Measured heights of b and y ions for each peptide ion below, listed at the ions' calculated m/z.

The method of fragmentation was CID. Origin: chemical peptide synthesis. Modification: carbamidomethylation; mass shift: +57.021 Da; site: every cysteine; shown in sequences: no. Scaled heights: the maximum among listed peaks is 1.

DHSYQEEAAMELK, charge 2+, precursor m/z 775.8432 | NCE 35
253.093 : 0.34 = b2; 260.197 : 0.07 = y2; 340.125 : 0.13 = b3; 389.239 : 0.10 = y3; 445.170 : 0.01 = b7^2+; 480.688 : 0.02 = b8^2+;
503.188 : 0.06 = b4; 516.207 : 0.07 = b9^2+; 520.280 : 0.15 = y4; 524.753 : 0.28 = y9^2+; 581.727 : 0.03 = b10^2+; 591.317 : 0.17 = y5;
631.247 : 0.14 = b5; 646.248 : 0.05 = b11^2+; 662.354 : 0.57 = y6; 702.790 : 0.03 = b12^2+; 718.330 : 0.50 = y12^2+; 760.290 : 0.17 = b6;
791.397 : 0.18 = y7; 889.332 : 0.13 = b7; 920.439 : 0.34 = y8; 960.369 : 0.10 = b8; 1031.406 : 0.32 = b9; 1048.498 : 0.35 = y9;
1162.447 : 0.16 = b10; 1211.561 : 0.59 = y10; 1291.490 : 0.28 = b11; 1298.593 : 1.00 = y11; 1404.574 : 0.10 = b12

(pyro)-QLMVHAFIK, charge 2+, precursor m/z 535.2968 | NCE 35
260.197 : 0.07 = y2; 308.184 : 0.10 = y5^2+; 332.168 : 0.01 = b6^2+; 356.164 : 0.50 = b3; 357.719 : 0.16 = y6^2+; 405.702 : 0.03 = b7^2+;
407.265 : 0.18 = y3; 423.239 : 0.24 = y7^2+; 455.232 : 0.06 = b4; 462.244 : 0.03 = b8^2+; 478.302 : 0.49 = y4; 479.781 : 0.16 = y8^2+;
592.291 : 0.27 = b5; 615.361 : 1.00 = y5; 663.328 : 0.18 = b6; 714.430 : 0.21 = y6; 810.397 : 0.26 = b7; 845.470 : 0.04 = y7;
923.481 : 0.35 = b8

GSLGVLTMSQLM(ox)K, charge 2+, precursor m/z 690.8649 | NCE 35
258.145 : 0.02 = b3; 294.148 : 0.15 = y2; 315.166 : 0.04 = b4; 407.232 : 0.18 = y3; 414.235 : 0.22 = b5; 484.251 : 0.02 = y8^2+;
527.319 : 0.21 = b6; 535.291 : 0.34 = y4; 562.296 : 0.08 = y10^2+; 618.838 : 0.14 = y11^2+; 622.323 : 0.75 = y5; 628.366 : 0.22 = b7;
662.354 : 0.04 = y12^2+; 753.363 : 0.46 = y6; 759.407 : 0.21 = b8; 846.439 : 0.18 = b9; 854.411 : 0.87 = y7; 967.495 : 1.00 = y8;
974.498 : 0.12 = b10; 1066.563 : 0.07 = y9; 1087.582 : 0.11 = b11; 1123.585 : 0.09 = y10; 1234.617 : 0.17 = b12

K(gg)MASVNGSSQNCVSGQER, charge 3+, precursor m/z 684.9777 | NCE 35
216.614 : 0.01 = y3^2+; 245.124 : 0.01 = y4^2+; 304.162 : 0.08 = y2; 338.175 : 0.02 = y6^2+; 373.187 : 0.02 = b6^2+; 374.186 : 0.06 = b2;
401.697 : 0.01 = b7^2+; 418.190 : 0.02 = y7^2+; 432.220 : 0.04 = y3; 445.223 : 0.11 = b3; 475.211 : 0.05 = y8^2+; 488.729 : 0.04 = b9^2+;
489.242 : 0.21 = y4; 532.255 : 0.06 = b4; 539.241 : 0.10 = y9^2+; 552.759 : 0.05 = b10^2+; 576.274 : 0.51 = y5; 582.757 : 0.12 = y10^2+;
609.780 : 0.09 = b11^2+; 626.273 : 0.09 = y11^2+; 631.323 : 0.21 = b5; 654.784 : 0.16 = y12^2+; 675.342 : 1.00 = y6; 711.805 : 0.08 = y13^2+;
739.330 : 0.17 = b13^2+; 745.366 : 0.05 = b6; 761.339 : 0.04 = y14^2+; 782.846 : 0.10 = b14^2+; 802.388 : 0.05 = b7; 804.855 : 0.09 = y15^2+;
811.357 : 0.04 = b15^2+; 835.373 : 0.11 = y7; 840.374 : 0.05 = y16^2+; 875.386 : 0.07 = b16^2+; 889.420 : 0.04 = b8; 905.894 : 0.05 = y17^2+;
939.907 : 0.09 = b17^2+; 949.416 : 0.10 = y8; 976.452 : 0.04 = b9; 1077.474 : 0.02 = y9; 1104.510 : 0.04 = b10; 1164.506 : 0.01 = y10;
1218.553 : 0.03 = b11

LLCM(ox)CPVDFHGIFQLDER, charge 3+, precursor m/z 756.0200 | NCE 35
304.162 : 0.61 = y2; 387.206 : 0.17 = b3; 532.273 : 0.11 = y4; 534.241 : 0.06 = b4; 557.786 : 0.11 = y9^2+; 645.277 : 0.11 = b10^2+;
660.331 : 0.11 = y5; 688.833 : 0.17 = y11^2+; 694.272 : 0.17 = b5; 730.330 : 0.11 = b12^2+; 738.367 : 0.11 = y12^2+; 786.894 : 0.89 = y13^2+;
807.400 : 0.28 = y6; 866.909 : 0.83 = y14^2+; 867.894 : 0.56 = b14^2+; 890.393 : 0.06 = b7; 940.427 : 1.00 = y15^2+; 977.505 : 0.39 = y8;
981.949 : 0.61 = b16^2+; 1005.420 : 0.22 = b8; 1076.984 : 0.06 = y17^2+; 1261.632 : 0.06 = y10

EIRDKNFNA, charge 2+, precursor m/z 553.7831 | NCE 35
204.098 : 0.06 = y2; 243.134 : 0.01 = b2; 351.166 : 0.04 = y3; 378.704 : 0.03 = b6^2+; 399.235 : 0.07 = b3; 432.720 : 0.04 = y7^2+;
452.238 : 0.22 = b7^2+; 465.209 : 0.05 = y4; 489.262 : 1.00 = y8^2+; 509.259 : 0.36 = b8^2+; 514.262 : 0.15 = b4; 593.304 : 0.06 = y5;
642.357 : 0.13 = b5; 708.331 : 0.04 = y6; 756.400 : 0.15 = b6; 864.432 : 0.04 = y7; 903.468 : 0.19 = b7

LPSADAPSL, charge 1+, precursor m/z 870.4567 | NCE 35
298.176 : 0.02 = b3; 316.187 : 0.19 = y3; 369.213 : 0.06 = b4; 387.224 : 0.10 = y4; 484.240 : 0.25 = b5; 502.251 : 0.01 = y5;
555.277 : 1.00 = b6; 573.288 : 0.04 = y6; 652.330 : 0.05 = b7; 660.320 : 0.04 = y7; 739.362 : 0.14 = b8; 757.373 : 0.18 = y8

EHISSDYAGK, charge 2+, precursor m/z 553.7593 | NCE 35
204.134 : 0.09 = y2; 267.109 : 0.46 = b2; 275.171 : 0.06 = y3; 364.167 : 0.01 = y7^2+; 380.193 : 0.27 = b3; 438.235 : 0.34 = y4;
452.196 : 0.02 = b8^2+; 467.225 : 0.04 = b4; 480.707 : 0.06 = b9^2+; 489.238 : 0.23 = y9^2+; 640.294 : 0.18 = y6; 669.284 : 0.21 = b6;
727.326 : 0.91 = y7; 832.347 : 0.03 = b7; 840.410 : 1.00 = y8; 903.384 : 0.07 = b8; 960.406 : 0.07 = b9

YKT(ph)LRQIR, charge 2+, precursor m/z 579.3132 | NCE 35
175.119 : 0.19 = y1; 286.685 : 0.06 = y4^2+; 288.203 : 0.07 = y2; 292.166 : 0.59 = b2; 293.635 : 0.07 = b4^2+; 343.227 : 0.62 = y5^2+;
416.262 : 0.35 = y3; 433.734 : 0.61 = y6^2+; 473.180 : 0.39 = b3; 492.257 : 0.14 = b7^2+; 497.781 : 0.25 = y7^2+; 572.363 : 0.39 = y4;
685.447 : 1.00 = y5; 742.365 : 0.27 = b5; 866.461 : 0.50 = y6; 870.423 : 0.09 = b6; 983.507 : 0.22 = b7; 994.556 : 0.01 = y7

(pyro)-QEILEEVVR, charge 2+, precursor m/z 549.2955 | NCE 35
175.119 : 0.18 = y1; 241.082 : 0.01 = b2; 274.187 : 0.35 = y2; 354.166 : 0.24 = b3; 372.716 : 0.09 = y6^2+; 373.256 : 0.37 = y3;
429.258 : 0.23 = y7^2+; 467.250 : 0.73 = b4; 493.779 : 0.07 = y8^2+; 502.298 : 1.00 = y4; 596.293 : 0.59 = b5; 631.341 : 0.92 = y5;
725.335 : 0.27 = b6; 744.425 : 0.27 = y6; 824.404 : 0.41 = b7; 857.509 : 0.02 = y7; 923.472 : 0.52 = b8

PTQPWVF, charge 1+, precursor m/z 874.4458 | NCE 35
327.166 : 0.08 = b3; 548.287 : 0.51 = y4; 610.298 : 0.11 = b5; 676.345 : 0.06 = y5; 709.367 : 1.00 = b6; 777.393 : 0.01 = y6

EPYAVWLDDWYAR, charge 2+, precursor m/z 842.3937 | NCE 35
409.219 : 0.04 = y3; 461.203 : 0.01 = b4; 560.271 : 0.06 = b5; 562.762 : 0.02 = y8^2+; 595.299 : 0.08 = y4; 612.296 : 0.01 = y9^2+;
647.814 : 0.02 = y10^2+; 710.326 : 0.10 = y5; 729.346 : 0.12 = y11^2+; 746.351 : 0.08 = b6; 777.872 : 0.02 = y12^2+; 825.353 : 0.30 = y6;
859.435 : 0.03 = b7; 938.437 : 0.42 = y7; 974.462 : 0.02 = b8; 1089.489 : 0.02 = b9; 1124.516 : 1.00 = y8; 1223.584 : 0.16 = y9;
1275.568 : 0.01 = b10; 1294.621 : 0.03 = y10

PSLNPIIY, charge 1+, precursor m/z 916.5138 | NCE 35
295.165 : 0.02 = y2; 412.219 : 0.24 = b4; 505.302 : 0.17 = y4; 509.272 : 0.03 = b5; 619.345 : 0.03 = y5; 622.356 : 0.24 = b6;
735.440 : 1.00 = b7